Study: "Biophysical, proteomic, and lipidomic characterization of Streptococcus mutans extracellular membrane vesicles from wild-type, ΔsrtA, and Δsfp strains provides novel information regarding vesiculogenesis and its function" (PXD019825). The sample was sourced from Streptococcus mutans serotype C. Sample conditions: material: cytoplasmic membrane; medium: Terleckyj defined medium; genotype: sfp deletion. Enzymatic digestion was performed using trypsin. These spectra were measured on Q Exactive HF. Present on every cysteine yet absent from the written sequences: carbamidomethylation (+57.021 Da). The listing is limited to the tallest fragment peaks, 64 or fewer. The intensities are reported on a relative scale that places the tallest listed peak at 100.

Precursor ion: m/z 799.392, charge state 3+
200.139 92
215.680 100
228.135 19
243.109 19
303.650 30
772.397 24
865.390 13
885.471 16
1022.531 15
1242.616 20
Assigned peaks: 200.139 = a2 | 228.135 = b2 | 243.109 = internal GNA | 772.397 = y7 | 885.471 = y8 | 1022.531 = y9 | 1242.616 = y11
Putative IDs:
1) NIGNAVVGANEDGYHLTGVNPER, probability 0.60
2) another sequence or form, probability 0.40
Measured neutral mass: 2395.154 Da